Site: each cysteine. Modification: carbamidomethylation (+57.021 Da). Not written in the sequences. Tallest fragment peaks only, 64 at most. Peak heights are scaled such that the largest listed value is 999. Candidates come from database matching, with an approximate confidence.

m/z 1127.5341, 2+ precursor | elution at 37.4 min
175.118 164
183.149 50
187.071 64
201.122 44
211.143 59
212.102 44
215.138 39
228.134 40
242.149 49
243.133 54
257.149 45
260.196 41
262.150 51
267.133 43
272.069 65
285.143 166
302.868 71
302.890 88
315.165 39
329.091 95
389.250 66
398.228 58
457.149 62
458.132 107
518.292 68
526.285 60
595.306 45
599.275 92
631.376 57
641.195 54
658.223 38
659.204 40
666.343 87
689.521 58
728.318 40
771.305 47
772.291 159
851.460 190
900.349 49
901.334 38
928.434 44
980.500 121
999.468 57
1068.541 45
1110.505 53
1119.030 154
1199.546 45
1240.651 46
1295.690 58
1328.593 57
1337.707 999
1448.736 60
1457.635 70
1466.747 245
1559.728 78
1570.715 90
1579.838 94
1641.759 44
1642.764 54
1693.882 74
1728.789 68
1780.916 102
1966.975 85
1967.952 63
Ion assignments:
599.275 → y5
728.318 → y6
928.434 → y8
999.468 → y9
1199.546 → y11
1328.593 → y12
1457.635 → y13
1570.715 → y14
1641.759 → y15
1728.789 → y16
285.143 → b2
398.228 → b3
526.285 → b4
315.165 → y3-H2O
1110.505 → y10-H2O
267.133 → b2-H2O
595.306 → b5-H2O
666.343 → b6-H2O
257.149 → a2
1119.030 → precursor-NH3++
1642.764 → y15 isotope
Best match: (+42.01)-LELQSALEEAEASLEHEEGK 80%; or anything else 20%
Neutral mass: 2253.054 Da

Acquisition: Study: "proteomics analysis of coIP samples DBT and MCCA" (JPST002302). Sample origin: Mus musculus. Sample details: genotype: wild type; treatment: anti-MCCA antibody pull-down. Proteins were proteolysed with trypsin. Peptides were fragmented with HCD and the spectra were recorded on Q Exactive.